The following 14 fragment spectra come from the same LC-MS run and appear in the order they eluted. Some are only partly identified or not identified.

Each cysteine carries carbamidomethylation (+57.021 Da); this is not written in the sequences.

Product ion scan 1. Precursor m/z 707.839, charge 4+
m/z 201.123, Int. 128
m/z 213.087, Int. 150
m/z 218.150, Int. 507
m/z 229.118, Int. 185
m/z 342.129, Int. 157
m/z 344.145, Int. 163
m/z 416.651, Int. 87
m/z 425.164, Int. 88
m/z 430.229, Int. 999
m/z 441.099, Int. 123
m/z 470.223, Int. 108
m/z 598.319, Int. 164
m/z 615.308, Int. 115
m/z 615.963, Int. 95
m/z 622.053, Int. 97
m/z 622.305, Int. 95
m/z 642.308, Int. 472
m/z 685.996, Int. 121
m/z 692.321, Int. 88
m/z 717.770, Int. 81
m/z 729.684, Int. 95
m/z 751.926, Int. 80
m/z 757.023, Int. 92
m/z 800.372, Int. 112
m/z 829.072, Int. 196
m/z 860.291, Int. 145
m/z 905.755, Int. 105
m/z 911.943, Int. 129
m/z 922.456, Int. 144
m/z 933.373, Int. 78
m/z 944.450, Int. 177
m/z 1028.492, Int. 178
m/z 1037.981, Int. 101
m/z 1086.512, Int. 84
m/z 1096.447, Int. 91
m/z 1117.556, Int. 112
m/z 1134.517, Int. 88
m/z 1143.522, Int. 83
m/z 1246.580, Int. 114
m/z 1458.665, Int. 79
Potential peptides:
- IDDPEDKKPEDWDKPQHIPDPDAK: 0.90
Marked peaks: 218.150 y2+ | 430.229 y4+ | 642.308 y6+ | 1117.556 y10+ | 944.450 y16++ | 829.072 y21+++ | 622.053 y21++++ | 905.755 y23+++ | 229.118 b2+ | 344.145 b3+ | 729.684 b18+++ | 800.372 b20+++ | 201.123 a2+ | 213.087 DP internal | 342.129 DPE internal | 425.164 PDPD internal | 470.223 PEDK internal | 598.319 PEDKK internal | 622.305 y21++++ isotope

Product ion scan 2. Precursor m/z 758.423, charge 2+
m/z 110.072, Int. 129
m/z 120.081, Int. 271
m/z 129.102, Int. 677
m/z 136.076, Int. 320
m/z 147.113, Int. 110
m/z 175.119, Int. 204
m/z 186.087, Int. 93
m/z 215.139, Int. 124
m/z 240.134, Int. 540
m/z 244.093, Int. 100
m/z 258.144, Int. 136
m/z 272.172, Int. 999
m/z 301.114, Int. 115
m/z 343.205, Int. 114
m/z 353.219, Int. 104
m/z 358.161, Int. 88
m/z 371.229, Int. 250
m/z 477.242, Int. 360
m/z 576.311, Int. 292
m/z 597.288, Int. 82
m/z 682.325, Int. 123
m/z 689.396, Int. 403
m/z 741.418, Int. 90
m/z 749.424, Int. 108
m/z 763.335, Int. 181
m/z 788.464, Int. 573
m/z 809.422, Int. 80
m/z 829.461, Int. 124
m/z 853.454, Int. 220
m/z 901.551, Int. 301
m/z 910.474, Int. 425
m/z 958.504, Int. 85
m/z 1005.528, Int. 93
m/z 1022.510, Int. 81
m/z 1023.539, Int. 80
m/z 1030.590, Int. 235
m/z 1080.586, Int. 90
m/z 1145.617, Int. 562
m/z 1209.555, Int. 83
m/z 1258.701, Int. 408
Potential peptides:
- EKIDEIVLVGGSTR: 0.99
Marked peaks: 175.119 y1+ | 477.242 y5+ | 576.311 y6+ | 689.396 y7+ | 788.464 y8+ | 901.551 y9+ | 1030.590 y10+ | 1145.617 y11+ | 1258.701 y12+ | 258.144 b2+ | 371.229 b3+ | 240.134 b2-H2O+ | 353.219 b3-H2O+ | 597.288 b5-H2O+ | 749.424 precursor-H2O++ | 358.161 IDE internal

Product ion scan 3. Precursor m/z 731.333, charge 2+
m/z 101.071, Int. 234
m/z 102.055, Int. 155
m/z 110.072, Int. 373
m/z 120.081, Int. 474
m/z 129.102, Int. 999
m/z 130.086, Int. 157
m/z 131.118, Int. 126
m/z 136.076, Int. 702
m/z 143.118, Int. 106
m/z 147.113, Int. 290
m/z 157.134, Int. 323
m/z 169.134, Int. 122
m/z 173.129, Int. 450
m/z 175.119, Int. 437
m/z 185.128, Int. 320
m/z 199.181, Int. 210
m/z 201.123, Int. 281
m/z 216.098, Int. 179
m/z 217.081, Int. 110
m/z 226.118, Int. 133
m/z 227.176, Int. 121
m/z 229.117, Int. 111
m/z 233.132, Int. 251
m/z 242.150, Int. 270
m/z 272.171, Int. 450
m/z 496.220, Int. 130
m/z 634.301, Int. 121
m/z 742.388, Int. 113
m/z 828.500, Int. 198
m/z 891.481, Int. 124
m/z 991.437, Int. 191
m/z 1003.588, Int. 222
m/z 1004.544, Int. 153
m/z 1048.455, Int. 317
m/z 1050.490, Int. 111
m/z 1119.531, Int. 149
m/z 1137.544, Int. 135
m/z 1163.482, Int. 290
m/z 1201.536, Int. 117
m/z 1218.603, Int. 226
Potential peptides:
- M[+15.9949]ISGM[+15.9949]YLGELCR: 0.25
- something else: 0.75
Marked peaks: 175.119 y1+ | 634.301 y5+ | 1201.536 y10+ | 233.132 a2+ | 102.055 imm E | 136.076 imm Y

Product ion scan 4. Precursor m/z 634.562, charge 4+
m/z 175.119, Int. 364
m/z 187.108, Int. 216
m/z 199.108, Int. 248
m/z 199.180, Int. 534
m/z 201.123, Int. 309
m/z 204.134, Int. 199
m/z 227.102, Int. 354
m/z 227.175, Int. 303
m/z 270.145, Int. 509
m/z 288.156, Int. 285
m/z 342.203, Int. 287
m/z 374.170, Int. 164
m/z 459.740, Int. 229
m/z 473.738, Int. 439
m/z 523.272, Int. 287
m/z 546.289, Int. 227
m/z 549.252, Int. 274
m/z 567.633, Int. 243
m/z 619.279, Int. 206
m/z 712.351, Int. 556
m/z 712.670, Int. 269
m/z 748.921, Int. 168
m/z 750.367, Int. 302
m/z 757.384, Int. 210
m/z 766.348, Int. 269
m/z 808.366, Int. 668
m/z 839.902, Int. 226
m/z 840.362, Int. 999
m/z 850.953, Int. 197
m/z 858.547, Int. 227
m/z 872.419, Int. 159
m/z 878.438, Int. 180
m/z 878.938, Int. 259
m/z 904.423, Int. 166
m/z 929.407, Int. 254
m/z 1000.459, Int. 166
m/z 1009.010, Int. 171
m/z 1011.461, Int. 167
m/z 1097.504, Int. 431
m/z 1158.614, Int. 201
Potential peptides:
- SSILLDVKPWDDETDM[+15.9949]KELER: 0.45
- SSIILDVKPWDDETDM[+15.9949]KELER: 0.45
Marked peaks (top candidate): 175.119 y1+ | 546.289 y4+ | 840.362 y13++ | 1011.461 y16++ | 288.156 b3+ | 808.366 y13-CH4SO++ | 270.145 b3-H2O+ | 342.203 LLD internal

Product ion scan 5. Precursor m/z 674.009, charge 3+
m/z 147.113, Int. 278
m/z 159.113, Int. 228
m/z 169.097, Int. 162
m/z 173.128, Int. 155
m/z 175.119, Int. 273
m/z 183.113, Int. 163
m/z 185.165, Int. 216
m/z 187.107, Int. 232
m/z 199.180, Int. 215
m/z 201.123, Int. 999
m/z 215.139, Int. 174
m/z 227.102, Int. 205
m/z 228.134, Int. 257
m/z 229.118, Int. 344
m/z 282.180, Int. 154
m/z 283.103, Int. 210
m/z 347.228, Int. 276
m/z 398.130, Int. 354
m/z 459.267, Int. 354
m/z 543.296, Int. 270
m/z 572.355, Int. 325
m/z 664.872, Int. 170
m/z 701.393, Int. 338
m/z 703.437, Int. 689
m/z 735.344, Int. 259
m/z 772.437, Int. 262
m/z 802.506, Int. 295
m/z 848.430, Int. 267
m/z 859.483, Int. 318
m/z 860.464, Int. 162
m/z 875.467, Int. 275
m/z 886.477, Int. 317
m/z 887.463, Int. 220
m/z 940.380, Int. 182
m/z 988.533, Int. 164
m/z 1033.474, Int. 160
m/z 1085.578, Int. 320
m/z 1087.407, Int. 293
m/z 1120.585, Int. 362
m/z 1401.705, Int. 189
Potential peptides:
- EGNDLYHEM[+15.9949]IVSGVISLK: 0.90
Marked peaks: 147.113 y1+ | 347.228 y3+ | 703.437 y7+ | 802.506 y8+ | 664.872 y12++ | 860.464 y15++ | 283.103 b3-H2O+ | 398.130 b4-H2O+ | 940.380 b8-H2O+ | 1087.407 b9-H2O+

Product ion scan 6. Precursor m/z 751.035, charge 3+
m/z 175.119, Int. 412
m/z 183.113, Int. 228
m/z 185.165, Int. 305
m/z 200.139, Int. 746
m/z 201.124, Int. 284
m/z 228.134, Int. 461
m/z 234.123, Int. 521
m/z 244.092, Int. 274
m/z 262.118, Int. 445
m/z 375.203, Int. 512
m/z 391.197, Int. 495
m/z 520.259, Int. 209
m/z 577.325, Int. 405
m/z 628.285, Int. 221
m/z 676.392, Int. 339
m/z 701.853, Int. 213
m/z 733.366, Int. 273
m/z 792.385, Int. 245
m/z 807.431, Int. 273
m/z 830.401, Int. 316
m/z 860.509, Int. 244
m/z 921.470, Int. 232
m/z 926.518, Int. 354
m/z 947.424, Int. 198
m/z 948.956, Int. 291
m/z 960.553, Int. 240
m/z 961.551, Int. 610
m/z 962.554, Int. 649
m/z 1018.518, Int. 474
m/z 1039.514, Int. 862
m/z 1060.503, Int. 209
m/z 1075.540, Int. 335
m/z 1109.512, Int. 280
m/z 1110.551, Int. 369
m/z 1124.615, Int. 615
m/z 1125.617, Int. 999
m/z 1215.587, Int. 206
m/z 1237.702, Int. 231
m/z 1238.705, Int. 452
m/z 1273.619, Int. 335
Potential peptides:
- KIWCFGPEGTGPNMVIDTTK: 0.90
Marked peaks: 577.325 y5+ | 676.392 y6+ | 807.431 y7+ | 921.470 y8+ | 1018.518 y9+ | 1075.540 y10+ | 792.385 b6+ | 1215.587 y12-H2O+

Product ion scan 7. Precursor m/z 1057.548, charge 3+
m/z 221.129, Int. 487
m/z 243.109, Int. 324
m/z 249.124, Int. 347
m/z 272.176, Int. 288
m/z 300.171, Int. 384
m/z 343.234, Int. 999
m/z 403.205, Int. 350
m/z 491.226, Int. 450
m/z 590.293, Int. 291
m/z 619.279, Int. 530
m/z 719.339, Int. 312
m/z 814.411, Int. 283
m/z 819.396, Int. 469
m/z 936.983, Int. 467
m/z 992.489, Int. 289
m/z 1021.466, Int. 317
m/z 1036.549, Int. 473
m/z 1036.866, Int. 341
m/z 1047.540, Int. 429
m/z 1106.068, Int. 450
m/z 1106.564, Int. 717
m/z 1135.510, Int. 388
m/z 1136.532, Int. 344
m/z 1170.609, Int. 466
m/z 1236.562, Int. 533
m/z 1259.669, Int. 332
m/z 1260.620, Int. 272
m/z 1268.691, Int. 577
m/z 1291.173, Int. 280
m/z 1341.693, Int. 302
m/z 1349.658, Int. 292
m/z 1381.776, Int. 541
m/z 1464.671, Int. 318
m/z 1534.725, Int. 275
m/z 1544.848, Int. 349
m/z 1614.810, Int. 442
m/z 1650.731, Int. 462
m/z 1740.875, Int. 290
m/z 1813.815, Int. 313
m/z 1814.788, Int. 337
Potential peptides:
- TFNQVEIKPEM[+15.9949]VGHYLGEFSITYKPVK: 0.90
Marked peaks: 343.234 y3+ | 1268.691 y11+ | 1381.776 y12+ | 1544.848 y13+ | 1106.068 y19++ | 1291.173 y22++ | 249.124 b2+ | 491.226 b4+ | 590.293 b5+ | 719.339 b6+ | 814.411 b7-H2O+ | 1260.620 b22-NH3++ | 221.129 a2+ | 1106.564 y19++ isotope

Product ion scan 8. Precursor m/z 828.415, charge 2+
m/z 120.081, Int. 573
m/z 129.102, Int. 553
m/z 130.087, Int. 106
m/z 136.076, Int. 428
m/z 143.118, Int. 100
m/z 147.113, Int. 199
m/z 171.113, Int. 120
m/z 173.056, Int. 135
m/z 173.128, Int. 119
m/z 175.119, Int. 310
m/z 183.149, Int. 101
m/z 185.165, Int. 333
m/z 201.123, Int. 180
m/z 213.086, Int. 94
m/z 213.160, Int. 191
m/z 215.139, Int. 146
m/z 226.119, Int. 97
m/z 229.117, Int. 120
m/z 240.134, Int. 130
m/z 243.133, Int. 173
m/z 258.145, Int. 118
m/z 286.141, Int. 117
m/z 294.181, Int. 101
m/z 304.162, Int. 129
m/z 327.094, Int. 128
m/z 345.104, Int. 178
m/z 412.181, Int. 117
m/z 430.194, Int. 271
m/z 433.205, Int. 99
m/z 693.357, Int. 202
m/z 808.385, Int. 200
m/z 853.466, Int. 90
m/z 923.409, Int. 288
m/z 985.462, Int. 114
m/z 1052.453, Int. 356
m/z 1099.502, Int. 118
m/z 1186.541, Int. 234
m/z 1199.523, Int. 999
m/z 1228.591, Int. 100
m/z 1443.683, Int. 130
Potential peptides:
- VLGSLSNSEDFAAAFK: 0.90
Marked peaks: 147.113 y1+ | 294.181 y2+ | 985.462 y9+ | 1099.502 y10+ | 1186.541 y11+ | 1443.683 y14+ | 213.160 b2+ | 129.102 y1-H2O+ | 130.087 y1-NH3+ | 185.165 a2+ | 240.134 LGS-H2O internal | 258.145 LGS internal | 120.081 imm F
Probably mixed in: GDDGIFEDDFIEER (2+), giving 173.056 b2+ | 175.119 y1+ | 304.162 y2+ | 345.104 b4+ | 433.205 y3+ | 693.357 y5+ | 808.385 y6+ | 923.409 y7+ | 1052.453 y8+ | 1199.523 y9+

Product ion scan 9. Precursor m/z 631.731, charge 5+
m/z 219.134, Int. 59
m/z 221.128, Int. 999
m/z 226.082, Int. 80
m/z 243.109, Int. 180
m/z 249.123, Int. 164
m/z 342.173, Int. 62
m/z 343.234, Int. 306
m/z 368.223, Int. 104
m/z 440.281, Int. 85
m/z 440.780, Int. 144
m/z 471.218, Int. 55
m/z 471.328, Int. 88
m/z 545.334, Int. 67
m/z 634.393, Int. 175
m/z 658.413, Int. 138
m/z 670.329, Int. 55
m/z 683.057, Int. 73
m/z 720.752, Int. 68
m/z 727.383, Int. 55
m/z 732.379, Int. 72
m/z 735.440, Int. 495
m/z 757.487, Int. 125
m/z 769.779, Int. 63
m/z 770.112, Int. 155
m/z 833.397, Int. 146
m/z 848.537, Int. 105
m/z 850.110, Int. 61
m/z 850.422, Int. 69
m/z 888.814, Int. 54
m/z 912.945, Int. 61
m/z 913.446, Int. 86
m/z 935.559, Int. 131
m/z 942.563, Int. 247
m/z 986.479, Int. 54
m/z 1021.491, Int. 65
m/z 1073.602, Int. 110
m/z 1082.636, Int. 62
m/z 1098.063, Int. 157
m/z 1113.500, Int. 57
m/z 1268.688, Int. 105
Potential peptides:
- TFNQVEIKPEMVGHYLGEFSITYKPVK: 0.90
Marked peaks: 343.234 y3+ | 471.328 y4+ | 634.393 y5+ | 735.440 y6+ | 368.223 y6++ | 935.559 y8+ | 1268.688 y11+ | 1098.063 y19++ | 732.379 y19+++ | 888.814 y23+++ | 249.123 b2+ | 221.128 a2+ | 243.109 NQ internal | 471.218 NQVE internal

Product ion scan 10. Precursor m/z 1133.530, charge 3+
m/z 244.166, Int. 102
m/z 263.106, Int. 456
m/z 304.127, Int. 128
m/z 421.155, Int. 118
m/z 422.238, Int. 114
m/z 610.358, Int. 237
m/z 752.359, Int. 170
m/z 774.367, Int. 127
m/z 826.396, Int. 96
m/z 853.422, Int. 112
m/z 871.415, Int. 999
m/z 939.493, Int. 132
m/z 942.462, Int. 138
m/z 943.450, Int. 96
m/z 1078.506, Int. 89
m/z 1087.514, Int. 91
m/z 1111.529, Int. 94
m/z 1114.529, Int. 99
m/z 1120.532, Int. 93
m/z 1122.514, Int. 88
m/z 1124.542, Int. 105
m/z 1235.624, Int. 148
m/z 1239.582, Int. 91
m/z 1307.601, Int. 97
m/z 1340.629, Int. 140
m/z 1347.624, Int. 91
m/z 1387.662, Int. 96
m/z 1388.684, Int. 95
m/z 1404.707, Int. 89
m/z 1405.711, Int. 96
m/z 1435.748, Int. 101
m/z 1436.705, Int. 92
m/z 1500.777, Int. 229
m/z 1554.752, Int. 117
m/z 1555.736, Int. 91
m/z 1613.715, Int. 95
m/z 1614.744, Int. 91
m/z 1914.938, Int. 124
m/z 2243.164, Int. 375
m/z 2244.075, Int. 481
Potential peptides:
- VM[+15.9949]SRYLGYTEEEVVSSDFIGDTHSSIFDAK: 0.30
- something else: 0.70
Marked peaks: 1120.532 y10+ | 1087.514 b9+ | 1111.529 b19++ | 1555.736 b13-H2O+ | 871.415 b15-H2O++ | 1307.601 b23-H2O++

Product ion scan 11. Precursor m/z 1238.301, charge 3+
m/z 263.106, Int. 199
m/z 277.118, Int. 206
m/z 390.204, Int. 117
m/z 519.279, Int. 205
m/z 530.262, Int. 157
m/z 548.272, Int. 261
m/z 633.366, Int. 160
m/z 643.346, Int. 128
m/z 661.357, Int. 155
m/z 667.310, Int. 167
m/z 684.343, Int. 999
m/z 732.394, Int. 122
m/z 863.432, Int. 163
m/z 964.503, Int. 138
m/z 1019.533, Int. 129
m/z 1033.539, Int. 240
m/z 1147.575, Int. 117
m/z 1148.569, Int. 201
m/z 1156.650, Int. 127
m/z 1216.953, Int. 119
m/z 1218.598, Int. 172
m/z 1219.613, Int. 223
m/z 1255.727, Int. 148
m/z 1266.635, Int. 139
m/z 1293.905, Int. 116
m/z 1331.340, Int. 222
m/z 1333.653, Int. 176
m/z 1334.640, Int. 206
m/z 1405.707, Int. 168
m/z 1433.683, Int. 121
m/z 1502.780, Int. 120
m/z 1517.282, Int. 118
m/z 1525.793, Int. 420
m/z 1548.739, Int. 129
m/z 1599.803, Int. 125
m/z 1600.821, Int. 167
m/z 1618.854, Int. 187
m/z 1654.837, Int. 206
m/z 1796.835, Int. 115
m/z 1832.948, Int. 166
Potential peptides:
- FELTGIP[+15.9949]PAPRGVPQIEVTFDVDANGIMNVSAVDK: 0.25
- FELTGIPP[+15.9949]APRGVPQIEVTFDVDANGIMNVSAVDK: 0.25
- FELTGIPPAP[+15.9949]RGVPQIEVTFDVDANGIMNVSAVDK: 0.25
- FELTGIPPAPRGVP[+15.9949]QIEVTFDVDANGIMNVSAVDK: 0.15
Marked peaks (top candidate): 519.279 y5+ | 732.394 y7+ | 863.432 y8+ | 1033.539 y10+ | 1147.575 y11+ | 1333.653 y13+ | 277.118 b2+ | 390.204 b3+ | 548.272 b5+ | 661.357 b6+ | 530.262 b5-H2O+ | 643.346 b6-H2O+ | 633.366 a6+

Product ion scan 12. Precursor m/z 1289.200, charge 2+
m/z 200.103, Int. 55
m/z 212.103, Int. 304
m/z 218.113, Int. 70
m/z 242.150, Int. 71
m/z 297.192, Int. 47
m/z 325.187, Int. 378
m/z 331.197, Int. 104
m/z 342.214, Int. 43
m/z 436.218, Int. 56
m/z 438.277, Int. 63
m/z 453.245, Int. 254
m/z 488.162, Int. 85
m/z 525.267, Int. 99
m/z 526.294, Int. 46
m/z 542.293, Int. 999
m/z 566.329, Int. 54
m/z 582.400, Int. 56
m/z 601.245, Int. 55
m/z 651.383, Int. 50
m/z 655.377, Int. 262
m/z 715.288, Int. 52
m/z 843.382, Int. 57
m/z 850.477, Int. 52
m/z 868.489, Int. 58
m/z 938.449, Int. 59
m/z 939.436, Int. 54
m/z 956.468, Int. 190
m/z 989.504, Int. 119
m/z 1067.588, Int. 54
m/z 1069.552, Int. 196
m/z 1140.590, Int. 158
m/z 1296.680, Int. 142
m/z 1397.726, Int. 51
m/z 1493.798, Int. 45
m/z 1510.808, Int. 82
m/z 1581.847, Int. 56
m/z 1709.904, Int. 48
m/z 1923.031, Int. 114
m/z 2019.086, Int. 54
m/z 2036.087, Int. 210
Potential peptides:
- NDEELNKLLAGVTIAQGGVLPNIQA: 0.99
Marked peaks: 218.113 y2+ | 331.197 y3+ | 542.293 y5+ | 655.377 y6+ | 868.489 y9+ | 1067.588 y11+ | 488.162 b4+ | 601.245 b5+ | 715.288 b6+ | 843.382 b7+ | 956.468 b8+ | 1069.552 b9+ | 1140.590 b10+ | 1296.680 b12+ | 1397.726 b13+ | 1510.808 b14+ | 1581.847 b15+ | 1709.904 b16+ | 1923.031 b19+ | 2036.087 b20+ | 200.103 y2-H2O+ | 525.267 y5-NH3+ | 938.449 b8-H2O+ | 939.436 b8-NH3+ | 2019.086 b20-NH3+ | 212.103 PN internal | 242.150 IQ internal | 325.187 LPN internal | 453.245 PNIQ internal

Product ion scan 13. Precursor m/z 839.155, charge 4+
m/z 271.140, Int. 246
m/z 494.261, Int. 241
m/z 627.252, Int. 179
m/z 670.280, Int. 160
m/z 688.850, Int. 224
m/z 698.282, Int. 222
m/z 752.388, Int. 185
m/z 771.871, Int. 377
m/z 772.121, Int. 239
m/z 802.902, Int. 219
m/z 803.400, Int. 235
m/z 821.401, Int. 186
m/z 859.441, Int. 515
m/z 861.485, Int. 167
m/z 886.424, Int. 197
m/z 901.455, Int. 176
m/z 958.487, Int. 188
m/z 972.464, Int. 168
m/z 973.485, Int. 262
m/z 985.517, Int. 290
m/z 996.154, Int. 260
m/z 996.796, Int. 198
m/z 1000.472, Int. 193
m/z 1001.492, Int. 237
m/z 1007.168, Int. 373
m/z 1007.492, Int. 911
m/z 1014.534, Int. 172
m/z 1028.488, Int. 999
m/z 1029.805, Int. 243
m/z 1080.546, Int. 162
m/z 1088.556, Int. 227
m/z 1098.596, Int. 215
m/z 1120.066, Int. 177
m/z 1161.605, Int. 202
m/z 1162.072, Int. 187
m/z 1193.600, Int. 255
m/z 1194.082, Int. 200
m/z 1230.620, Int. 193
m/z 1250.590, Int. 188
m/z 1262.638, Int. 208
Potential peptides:
- GNVPADNYHFFM[+15.9949]NILLDTLRDEIAACAEK: 0.90
Marked peaks: 688.850 y12++ | 802.902 y14++ | 859.441 y15++ | 1120.066 y19++ | 1193.600 y20++ | 972.464 y24+++ | 996.154 y25+++ | 1028.488 y26+++ | 271.140 b3+ | 803.400 y14++ isotope

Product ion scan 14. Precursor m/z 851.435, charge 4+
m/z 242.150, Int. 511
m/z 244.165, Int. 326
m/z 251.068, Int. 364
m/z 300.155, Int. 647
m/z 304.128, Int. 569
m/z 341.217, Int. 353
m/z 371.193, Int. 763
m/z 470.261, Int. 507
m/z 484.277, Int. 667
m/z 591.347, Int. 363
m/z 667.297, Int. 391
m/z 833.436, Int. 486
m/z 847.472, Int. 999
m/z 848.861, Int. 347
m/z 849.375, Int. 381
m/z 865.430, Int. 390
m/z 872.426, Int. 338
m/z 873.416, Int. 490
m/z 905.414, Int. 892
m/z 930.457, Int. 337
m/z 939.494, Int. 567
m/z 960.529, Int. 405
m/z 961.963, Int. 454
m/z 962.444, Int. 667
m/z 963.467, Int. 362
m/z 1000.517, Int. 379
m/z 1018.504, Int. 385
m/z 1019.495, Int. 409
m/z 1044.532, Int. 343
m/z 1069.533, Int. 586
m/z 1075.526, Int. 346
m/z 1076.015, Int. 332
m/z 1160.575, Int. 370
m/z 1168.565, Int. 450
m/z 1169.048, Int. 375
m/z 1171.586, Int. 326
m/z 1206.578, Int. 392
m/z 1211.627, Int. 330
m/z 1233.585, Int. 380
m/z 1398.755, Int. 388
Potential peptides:
- ADIALIGLAVMGQNLILNM[+15.9949]NDHGFVVCAFNR: 0.90
Marked peaks: 667.297 y5+ | 865.430 y7+ | 1069.533 y9+ | 1206.578 y10+ | 848.861 y14++ | 905.414 y15++ | 961.963 y16++ | 1018.504 y17++ | 1075.526 y18++ | 1233.585 y21++ | 300.155 b3+ | 371.193 b4+ | 484.277 b5+ | 873.416 y15-CH4SO++ | 242.150 GLA internal | 341.217 NLI internal

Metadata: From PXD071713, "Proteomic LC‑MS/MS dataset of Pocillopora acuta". This one is from Pocillopora acuta. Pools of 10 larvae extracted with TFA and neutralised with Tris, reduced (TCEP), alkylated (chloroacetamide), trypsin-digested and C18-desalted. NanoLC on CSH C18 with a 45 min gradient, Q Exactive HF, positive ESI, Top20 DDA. Sample details: material: whole larvae (pool of 10); time: stage 4 settler. Proteolytic enzyme: trypsin. Tandem mass spectra were obtained on Q Exactive HF by means of HCD fragmentation.